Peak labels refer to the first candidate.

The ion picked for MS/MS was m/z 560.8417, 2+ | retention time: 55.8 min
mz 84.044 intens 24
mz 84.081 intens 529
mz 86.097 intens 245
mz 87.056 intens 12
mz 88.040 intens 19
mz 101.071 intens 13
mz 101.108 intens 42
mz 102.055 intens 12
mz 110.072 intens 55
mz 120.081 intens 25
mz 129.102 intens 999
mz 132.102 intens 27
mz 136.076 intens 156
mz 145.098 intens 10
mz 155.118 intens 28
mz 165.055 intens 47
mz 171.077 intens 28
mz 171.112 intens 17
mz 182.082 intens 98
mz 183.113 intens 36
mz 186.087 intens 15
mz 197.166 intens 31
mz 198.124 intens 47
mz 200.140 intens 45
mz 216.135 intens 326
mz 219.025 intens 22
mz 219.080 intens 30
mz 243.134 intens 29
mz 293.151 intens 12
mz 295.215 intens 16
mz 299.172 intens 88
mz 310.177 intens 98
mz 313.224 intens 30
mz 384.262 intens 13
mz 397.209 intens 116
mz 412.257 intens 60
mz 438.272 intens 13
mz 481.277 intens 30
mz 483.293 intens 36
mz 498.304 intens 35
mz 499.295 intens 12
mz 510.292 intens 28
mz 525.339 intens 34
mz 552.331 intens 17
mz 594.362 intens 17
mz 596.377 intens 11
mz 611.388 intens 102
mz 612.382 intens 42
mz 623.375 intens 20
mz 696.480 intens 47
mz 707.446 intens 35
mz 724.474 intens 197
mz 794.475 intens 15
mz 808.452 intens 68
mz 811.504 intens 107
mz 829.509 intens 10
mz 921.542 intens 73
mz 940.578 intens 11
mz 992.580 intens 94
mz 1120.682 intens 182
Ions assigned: 84.044 (imm. Q-17); 84.081 (imm. K-17); 86.097 (imm. L/I); 101.071 (imm. Q); 101.108 (a1); 136.076 (imm. Y); 182.082 (y1); 183.113 (b2-17); 200.140 (b2); 293.151 (y2-17); 295.215 (b3-18); 299.172 (internal LGQ); 310.177 (y2); 313.224 (b3); 397.209 (y3); 412.257 (internal LGQL); 481.277 (b5-17); 498.304 (b5); 510.292 (y4); 552.331 (parent-17^2+); 594.362 (b6-17); 611.388 (b6); 623.375 (y5); 696.480 (a7); 707.446 (b7-17); 724.474 (b7); 794.475 (b8-17); 808.452 (y7); 811.504 (b8); 921.542 (y8); 992.580 (y9)
Call: KALGQLISKY - 99%
Error: +3.3 ppm | Protein match: GPI-anchor transamidase component PIGT (PIGT, Q969N2) | Position in protein: 71-80 | Organism: Homo sapiens | Measured neutral mass: 1119.669 Da

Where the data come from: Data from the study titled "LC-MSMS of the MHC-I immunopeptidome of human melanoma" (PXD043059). The sample under study is from Homo sapiens. The peptides were analyzed without enzymatic digestion. MS instrument: orbitrap.